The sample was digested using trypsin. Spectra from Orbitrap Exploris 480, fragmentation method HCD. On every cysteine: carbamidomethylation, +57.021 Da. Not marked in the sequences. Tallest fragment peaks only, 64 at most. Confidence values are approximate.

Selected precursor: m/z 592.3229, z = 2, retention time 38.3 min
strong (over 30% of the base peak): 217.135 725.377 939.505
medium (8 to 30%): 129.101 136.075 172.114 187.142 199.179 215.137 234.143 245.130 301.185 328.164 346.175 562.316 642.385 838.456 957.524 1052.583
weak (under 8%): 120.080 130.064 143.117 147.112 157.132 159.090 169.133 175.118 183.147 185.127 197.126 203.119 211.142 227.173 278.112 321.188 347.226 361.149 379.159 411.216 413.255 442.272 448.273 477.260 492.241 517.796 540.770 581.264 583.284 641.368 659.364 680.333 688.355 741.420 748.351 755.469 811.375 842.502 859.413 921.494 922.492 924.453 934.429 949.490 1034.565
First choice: MLTIYNTLSK
Match confidence: secure
Modified residues: none; Molecular formula: C53H90N12O16S; Calculated mass: 1182.6318 Da; Precursor error: -0.5 ppm; Share of listed intensity explained: 62%; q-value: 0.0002; Precursor neutral mass: 1182.631 Da; Order not shown by the fragments: none
Fragment matches:
  147.11 y1
  234.14 y2
  347.23 y3
  448.27 y4
  562.32 y5
  725.38 y6
  838.46 y7
  939.51 y8
  1052.58 y9
  245.13 b2
  346.18 b3
  129.10 y1-H2O
  411.22 y7-NH3++
  921.49 y8-H2O
  517.80 y9-H2O++
  328.16 b3-H2O
  217.14 a2
  187.14 int LT-CO
  197.13 int LT-H2O
  215.14 int LT
  278.11 int YN
  361.15 int YNT-H2O
  379.16 int YNT
  492.24 int TIYN
  136.08 immonium Y